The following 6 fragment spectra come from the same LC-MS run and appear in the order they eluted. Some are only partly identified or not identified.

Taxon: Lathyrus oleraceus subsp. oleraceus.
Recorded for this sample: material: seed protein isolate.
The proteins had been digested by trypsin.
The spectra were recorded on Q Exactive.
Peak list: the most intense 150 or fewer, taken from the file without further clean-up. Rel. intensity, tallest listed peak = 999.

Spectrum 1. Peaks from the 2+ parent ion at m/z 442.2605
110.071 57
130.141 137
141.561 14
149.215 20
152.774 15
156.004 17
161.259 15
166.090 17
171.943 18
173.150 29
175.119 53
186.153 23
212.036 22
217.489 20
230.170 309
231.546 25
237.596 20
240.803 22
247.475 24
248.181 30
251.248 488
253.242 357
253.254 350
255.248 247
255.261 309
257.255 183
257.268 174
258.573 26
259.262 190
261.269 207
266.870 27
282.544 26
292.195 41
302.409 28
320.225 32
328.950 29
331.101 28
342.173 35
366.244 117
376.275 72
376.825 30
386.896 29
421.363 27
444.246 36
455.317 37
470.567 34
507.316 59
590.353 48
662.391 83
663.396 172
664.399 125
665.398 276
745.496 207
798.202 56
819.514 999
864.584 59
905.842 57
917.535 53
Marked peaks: none
Sequence: no confident match

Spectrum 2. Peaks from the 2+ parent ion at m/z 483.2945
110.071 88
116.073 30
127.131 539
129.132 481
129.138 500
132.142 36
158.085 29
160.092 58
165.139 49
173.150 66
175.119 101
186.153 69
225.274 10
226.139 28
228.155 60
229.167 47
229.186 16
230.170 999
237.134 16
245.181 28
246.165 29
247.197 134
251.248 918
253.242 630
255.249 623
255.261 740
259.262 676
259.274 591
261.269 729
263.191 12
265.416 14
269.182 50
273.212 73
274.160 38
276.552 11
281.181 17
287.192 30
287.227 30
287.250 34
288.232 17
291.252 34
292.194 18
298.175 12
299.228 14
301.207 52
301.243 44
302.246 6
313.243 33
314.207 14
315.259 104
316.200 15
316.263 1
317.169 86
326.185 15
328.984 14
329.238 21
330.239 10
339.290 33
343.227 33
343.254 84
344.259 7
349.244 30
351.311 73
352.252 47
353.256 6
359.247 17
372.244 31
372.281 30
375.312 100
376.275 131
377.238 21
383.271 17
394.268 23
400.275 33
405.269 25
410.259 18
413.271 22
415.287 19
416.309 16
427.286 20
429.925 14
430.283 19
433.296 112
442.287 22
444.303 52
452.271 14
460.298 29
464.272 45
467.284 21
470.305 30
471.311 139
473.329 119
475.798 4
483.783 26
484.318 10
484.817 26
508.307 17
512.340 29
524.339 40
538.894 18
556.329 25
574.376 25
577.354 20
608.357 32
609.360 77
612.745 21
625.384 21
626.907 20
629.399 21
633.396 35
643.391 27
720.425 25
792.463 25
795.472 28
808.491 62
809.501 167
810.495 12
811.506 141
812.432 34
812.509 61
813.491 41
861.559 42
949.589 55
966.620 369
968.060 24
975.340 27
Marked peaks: none
Sequence: no confident match

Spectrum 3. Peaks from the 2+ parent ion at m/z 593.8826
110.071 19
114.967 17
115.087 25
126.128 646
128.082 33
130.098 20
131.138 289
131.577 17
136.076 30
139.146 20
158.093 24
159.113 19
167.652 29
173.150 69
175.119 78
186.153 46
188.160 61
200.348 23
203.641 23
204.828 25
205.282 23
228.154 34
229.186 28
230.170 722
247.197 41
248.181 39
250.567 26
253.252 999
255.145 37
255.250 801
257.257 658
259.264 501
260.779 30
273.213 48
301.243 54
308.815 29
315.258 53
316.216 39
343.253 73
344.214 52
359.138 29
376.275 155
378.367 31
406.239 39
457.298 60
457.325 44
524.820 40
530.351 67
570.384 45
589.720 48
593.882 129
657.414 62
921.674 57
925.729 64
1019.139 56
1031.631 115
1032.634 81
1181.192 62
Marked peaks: none
Sequence: none found

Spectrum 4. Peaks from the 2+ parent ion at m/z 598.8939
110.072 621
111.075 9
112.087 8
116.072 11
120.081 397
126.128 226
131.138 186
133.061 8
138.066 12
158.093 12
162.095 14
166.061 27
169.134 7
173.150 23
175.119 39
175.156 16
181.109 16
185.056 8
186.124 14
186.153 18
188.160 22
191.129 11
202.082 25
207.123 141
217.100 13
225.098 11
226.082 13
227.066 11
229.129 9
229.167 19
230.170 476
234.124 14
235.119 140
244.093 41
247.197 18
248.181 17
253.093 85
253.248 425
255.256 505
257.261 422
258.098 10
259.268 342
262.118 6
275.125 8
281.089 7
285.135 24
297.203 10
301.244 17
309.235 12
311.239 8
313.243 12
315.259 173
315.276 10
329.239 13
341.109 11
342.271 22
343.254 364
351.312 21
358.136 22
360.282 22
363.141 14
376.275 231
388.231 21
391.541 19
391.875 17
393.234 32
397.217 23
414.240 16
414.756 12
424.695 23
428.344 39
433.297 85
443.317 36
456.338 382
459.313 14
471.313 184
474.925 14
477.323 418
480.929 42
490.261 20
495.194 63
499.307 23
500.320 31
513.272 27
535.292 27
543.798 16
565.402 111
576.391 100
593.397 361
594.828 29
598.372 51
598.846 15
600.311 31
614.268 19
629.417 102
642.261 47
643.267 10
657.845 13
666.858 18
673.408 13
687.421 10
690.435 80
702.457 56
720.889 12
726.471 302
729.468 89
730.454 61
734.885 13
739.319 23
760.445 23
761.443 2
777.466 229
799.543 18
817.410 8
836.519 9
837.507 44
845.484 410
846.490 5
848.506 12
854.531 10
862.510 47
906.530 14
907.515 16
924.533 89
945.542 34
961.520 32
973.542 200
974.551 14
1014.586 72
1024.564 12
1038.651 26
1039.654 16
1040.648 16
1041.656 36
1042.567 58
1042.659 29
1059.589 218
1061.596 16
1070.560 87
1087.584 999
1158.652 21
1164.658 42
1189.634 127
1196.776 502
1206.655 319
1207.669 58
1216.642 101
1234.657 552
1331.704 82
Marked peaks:
376.275 y1
433.297 y2
629.417 y4
726.471 y5
854.531 y6
343.254 b1
471.313 b2
837.507 y6-NH3
315.259 a1
443.317 a2
1196.776 prec
230.170 tag ion
126.128 tag reporter
131.138 tag reporter
Sequence: [TMT6plex]-LQPPVGK[TMT6plex] (confidence 0.60); else something else (confidence 0.40)

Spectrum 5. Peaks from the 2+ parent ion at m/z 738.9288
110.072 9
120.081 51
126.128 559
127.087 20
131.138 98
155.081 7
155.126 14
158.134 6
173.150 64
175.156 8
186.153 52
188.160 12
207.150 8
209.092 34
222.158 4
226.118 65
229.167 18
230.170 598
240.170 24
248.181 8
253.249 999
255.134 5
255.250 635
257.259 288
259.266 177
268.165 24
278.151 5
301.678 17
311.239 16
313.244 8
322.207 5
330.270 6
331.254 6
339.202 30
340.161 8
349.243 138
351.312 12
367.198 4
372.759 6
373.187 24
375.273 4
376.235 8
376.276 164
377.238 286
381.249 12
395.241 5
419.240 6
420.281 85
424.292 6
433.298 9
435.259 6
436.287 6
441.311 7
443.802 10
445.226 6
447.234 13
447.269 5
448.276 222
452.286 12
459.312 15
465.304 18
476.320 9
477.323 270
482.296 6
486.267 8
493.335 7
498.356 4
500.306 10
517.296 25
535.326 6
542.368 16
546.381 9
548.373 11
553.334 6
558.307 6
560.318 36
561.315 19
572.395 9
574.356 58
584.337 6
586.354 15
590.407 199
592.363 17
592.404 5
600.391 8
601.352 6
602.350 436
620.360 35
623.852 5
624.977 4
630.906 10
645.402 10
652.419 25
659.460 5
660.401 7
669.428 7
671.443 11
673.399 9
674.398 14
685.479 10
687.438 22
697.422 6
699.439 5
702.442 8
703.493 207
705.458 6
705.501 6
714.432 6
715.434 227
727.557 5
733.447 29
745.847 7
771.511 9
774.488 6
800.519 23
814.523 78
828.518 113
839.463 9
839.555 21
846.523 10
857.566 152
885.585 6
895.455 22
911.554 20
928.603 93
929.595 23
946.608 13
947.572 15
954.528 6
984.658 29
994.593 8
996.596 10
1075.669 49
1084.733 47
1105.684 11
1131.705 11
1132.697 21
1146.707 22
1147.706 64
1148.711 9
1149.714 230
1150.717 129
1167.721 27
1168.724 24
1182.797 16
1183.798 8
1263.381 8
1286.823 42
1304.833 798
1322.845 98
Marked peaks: none
Sequence: not identified

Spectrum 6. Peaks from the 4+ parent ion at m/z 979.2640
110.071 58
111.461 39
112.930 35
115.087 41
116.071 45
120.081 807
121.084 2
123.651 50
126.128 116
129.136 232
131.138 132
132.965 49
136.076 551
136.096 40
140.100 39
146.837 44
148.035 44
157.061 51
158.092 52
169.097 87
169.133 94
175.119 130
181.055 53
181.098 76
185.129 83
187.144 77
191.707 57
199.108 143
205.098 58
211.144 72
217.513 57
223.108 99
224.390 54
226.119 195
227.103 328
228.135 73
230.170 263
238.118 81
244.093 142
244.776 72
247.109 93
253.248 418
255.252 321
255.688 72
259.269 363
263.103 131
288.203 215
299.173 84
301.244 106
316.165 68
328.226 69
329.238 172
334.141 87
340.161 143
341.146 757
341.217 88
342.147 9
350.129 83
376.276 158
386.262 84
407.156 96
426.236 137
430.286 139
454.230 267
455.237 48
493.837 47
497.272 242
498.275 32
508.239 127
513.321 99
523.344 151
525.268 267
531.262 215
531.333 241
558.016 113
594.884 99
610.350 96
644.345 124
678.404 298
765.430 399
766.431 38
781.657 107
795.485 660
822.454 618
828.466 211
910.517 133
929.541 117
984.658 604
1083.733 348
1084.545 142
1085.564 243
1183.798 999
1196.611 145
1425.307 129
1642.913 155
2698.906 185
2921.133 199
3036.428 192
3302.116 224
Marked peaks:
175.119 y1
288.203 y2
795.485 y7
910.517 y8
329.238 b1
430.286 b2
531.333 b3
678.404 b4
765.430 b5
822.454 b6
1084.545 b8
158.092 y1-NH3
513.321 b3-H2O
301.244 a1
299.173 int. NIA
328.226 int. IIT
341.146 int. PEN
407.156 int. SGFD
454.230 int. LPEN
525.268 int. PENIA
110.071 H immonium
120.081 F immonium
136.076 Y immonium
230.170 tag ion
126.128 tag reporter
129.136 tag reporter
131.138 tag reporter
121.084 F immonium M+1
342.147 int. PEN M+1
455.237 int. LPEN M+1
766.431 b5 M+1
Sequence: [TMT6plex]-VTTFSGFDSSYTLPENIAIITLQEFDHGTVLLR (confidence 0.90)
Chemical formula: C176[13C]4H278N41[15N]O55; Theoretical neutral mass: 3913.0352 Da; Source protein: Alpha-mannosidase (KIW84_033128, A0A9D4XW30); Organism: Pisum sativum